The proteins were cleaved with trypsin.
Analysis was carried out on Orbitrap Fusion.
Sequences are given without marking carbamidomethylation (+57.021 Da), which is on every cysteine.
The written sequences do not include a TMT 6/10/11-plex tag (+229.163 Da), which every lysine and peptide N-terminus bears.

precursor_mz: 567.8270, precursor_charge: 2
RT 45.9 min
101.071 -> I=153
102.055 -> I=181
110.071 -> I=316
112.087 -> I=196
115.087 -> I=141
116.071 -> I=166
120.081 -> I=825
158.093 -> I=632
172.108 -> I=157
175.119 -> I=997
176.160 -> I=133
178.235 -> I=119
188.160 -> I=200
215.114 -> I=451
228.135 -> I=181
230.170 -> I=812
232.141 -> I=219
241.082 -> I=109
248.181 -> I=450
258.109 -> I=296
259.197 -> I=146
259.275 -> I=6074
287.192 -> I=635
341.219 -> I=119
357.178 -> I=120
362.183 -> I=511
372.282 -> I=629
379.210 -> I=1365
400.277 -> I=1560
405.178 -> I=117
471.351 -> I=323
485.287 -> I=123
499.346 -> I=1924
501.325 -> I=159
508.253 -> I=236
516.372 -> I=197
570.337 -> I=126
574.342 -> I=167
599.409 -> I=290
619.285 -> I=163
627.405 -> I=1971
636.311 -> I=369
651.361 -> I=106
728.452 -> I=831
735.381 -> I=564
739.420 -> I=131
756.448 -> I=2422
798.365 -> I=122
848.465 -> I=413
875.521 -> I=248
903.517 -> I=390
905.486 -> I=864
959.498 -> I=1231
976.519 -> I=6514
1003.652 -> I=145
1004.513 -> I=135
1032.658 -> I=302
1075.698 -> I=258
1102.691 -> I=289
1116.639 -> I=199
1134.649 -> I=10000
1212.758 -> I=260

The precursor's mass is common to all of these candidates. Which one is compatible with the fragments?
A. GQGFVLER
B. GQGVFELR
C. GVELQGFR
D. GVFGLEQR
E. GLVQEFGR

The answer is E, GLVQEFGR.

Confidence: 99%
Assigned peaks: 175.119 y1+, 232.141 y2+, 379.210 y3+, 508.253 y4+, 636.311 y5+, 735.381 y6+, 848.465 y7+, 287.192 b1+, 400.277 b2+, 499.346 b3+, 627.405 b4+, 756.448 b5+, 903.517 b6+, 158.093 y1-NH3+, 215.114 y2-NH3+, 362.183 y3-NH3+, 619.285 y5-NH3+, 739.420 b5-NH3+, 259.197 a1+, 372.282 a2+, 471.351 a3+, 599.409 a4+, 728.452 a5+, 875.521 a6+, 1134.649 prec+, 341.219 internal LVQ, 357.178 internal VQE, 405.178 internal QEF, 101.071 imm(Q), 102.055 imm(E), 112.087 imm(R-NH3), 120.081 imm(F), 230.170 whole tag